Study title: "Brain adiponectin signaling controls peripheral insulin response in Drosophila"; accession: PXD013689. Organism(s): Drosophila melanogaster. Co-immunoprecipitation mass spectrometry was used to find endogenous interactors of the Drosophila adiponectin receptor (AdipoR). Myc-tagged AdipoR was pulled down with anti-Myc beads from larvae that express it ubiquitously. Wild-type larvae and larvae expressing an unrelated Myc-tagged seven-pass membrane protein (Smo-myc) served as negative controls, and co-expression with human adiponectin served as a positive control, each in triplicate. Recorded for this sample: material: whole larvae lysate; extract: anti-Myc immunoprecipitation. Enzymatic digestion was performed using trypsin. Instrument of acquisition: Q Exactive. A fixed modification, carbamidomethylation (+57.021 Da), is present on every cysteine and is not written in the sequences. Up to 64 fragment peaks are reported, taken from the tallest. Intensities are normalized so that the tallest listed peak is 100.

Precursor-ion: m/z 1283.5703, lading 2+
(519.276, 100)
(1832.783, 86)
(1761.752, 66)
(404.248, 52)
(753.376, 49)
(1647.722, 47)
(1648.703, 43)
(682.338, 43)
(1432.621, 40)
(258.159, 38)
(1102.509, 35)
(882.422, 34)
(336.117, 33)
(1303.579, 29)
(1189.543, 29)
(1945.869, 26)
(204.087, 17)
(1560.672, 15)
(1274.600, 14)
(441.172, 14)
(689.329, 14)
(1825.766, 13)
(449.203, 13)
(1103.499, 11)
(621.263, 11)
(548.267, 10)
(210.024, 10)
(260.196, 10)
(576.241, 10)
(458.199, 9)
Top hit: WVGDYLANSQENSGYEAYN(+0.98)GSIK
P(correct): 0.99
Close rivals: none found
Formula: C113H160N28O41
Calculated monoisotopic mass: 2565.1296 Da
Error: -1.4 ppm
Share of listed intensity explained: 83%
Bonds covered: 16 of 22
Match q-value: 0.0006
Source protein: Unconventional myosin ID (Myo31DF, Q23978)
Observed mass: 2565.126 Da
Residues whose order the peaks leave open: W1-D4, G14-Y15, G20-S21, I22-K23
Marked peaks: 258.159 [a2], 260.196 [y2], 336.117 [int(GDY)], 404.248 [y4], 449.203 [int(GDYL)], 458.199 [b4], 519.276 [y5], 621.263 [b5], 682.338 [y6], 753.376 [y7], 882.422 [y8], 1102.509 [y10], 1189.543 [y11], 1303.579 [y12], 1432.621 [y13], 1560.672 [y14], 1647.722 [y15], 1761.752 [y16], 1832.783 [y17], 1945.869 [y18]